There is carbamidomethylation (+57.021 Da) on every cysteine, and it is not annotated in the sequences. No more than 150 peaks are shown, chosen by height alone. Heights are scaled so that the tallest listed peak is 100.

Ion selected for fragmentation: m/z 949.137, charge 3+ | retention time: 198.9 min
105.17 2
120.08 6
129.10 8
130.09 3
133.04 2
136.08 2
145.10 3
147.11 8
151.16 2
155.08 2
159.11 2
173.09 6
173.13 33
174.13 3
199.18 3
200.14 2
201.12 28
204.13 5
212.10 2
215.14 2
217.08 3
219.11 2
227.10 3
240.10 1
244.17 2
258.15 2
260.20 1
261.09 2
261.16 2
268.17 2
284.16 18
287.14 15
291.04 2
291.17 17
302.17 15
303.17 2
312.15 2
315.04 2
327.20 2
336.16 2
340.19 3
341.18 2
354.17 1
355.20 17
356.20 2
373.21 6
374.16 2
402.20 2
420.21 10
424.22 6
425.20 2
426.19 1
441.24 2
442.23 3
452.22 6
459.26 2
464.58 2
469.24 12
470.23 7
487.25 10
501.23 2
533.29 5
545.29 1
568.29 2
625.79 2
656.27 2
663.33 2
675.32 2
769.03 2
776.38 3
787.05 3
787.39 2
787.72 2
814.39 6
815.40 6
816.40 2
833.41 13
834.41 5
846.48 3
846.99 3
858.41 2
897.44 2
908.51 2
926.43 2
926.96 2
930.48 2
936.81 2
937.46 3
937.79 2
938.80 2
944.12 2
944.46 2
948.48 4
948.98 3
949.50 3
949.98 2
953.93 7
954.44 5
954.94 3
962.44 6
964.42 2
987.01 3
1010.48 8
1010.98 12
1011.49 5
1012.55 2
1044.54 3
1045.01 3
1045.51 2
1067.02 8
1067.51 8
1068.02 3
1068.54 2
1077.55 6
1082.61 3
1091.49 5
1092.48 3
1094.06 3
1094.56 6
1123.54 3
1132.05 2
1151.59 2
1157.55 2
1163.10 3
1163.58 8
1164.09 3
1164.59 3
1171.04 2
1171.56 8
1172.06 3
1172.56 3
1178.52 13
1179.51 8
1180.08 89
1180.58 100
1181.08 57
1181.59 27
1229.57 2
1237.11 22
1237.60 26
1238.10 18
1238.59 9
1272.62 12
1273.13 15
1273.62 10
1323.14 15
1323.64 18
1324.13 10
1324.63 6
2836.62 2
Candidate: SLTANPELIDRLACLSEEGNEIESGK
Assignment confidence: firm, 99%
Elemental formula: C118H197N33O46S; Matched intensity: 72%; Bond coverage: 17 of 25; Species: Homo sapiens; Measured neutral mass: 2844.389 Da
Marked peaks: 129.10 = y1-H2O, 130.09 = y1-NH3, 133.04 = immonium C(cam), 145.10 = TA-CO internal, 147.11 = y1, 155.08 = TA-H2O internal, 173.09 = TA internal, 173.13 = a2, 174.13 = a2 M+1, 201.12 = b2, 204.13 = y2, 212.10 = NP internal, 215.14 = LT internal, 217.08 = SE internal, 227.10 = PE internal, 258.15 = y5-H2O++, 284.16 = b3-H2O, 287.14 = TAN internal, 291.17 = y3, 302.17 = b3, 303.17 = b3 M+1, 340.19 = PEL internal, 355.20 = b4-H2O, 356.20 = b4-H2O M+1, 373.21 = b4, 402.20 = y4-H2O, 420.21 = y4, 469.24 = b5-H2O, 470.23 = b5-NH3, 487.25 = b5, 533.29 = y5, 776.38 = y7, 833.41 = y8, 834.41 = y8 M+1, 953.93 = y17++, 954.44 = y17++ M+1, 954.94 = y17++ M+2, 962.44 = y9, 1010.48 = y18++, 1010.98 = y18++ M+1, 1011.49 = y18++ M+2, 1067.02 = y19++, 1067.51 = y19++ M+1, 1068.02 = y19++ M+2, 1091.49 = y10, 1171.56 = y21-NH3++, 1172.06 = y21-NH3++ M+1, 1172.56 = y21-NH3++ M+2, 1178.52 = y11, 1180.08 = y21++, 1180.58 = y21++ M+1, 1181.08 = y21++ M+2, 1181.59 = y21++ M+3, 1237.11 = y22++, 1272.62 = y23++, 1273.13 = y23++ M+1, 1273.62 = y23++ M+2, 1323.14 = y24++, 1323.64 = y24++ M+1

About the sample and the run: Sample organism: Homo sapiens. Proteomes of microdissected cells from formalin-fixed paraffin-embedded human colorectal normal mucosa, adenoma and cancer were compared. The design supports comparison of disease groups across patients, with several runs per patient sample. Proteins were proteolysed with trypsin. The peptide ions were fragmented by HCD.